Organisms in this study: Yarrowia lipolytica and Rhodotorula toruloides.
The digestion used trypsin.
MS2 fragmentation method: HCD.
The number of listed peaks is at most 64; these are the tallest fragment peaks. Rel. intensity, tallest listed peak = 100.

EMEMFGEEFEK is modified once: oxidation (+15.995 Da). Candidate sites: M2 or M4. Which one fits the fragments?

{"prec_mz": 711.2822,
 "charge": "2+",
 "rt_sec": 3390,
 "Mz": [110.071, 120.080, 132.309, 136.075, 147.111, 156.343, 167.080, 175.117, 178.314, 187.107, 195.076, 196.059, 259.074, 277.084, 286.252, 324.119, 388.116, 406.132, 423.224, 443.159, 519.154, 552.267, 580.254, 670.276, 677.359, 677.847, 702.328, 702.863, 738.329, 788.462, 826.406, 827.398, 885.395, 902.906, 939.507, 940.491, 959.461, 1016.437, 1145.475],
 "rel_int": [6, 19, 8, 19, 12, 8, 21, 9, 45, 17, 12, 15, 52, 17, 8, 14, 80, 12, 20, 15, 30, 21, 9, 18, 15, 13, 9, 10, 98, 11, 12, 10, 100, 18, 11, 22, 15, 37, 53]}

The modified residue is M2: EM(ox)EMFGEEFEK. M2 fits b2 at 277.084, y8 at 1016.437 and y9 at 1145.475; the alternative, M4, fails to.

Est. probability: 99%
Peaks accounted for: 120.080 is imm. F | 147.111 is y1 | 259.074 is b2-H2O | 277.084 is b2 | 388.116 is b3-H2O | 406.132 is b3 | 423.224 is y3 | 519.154 is b4-H2O | 552.267 is y4 | 738.329 is y6 | 885.395 is y7 | 1016.437 is y8 | 1145.475 is y9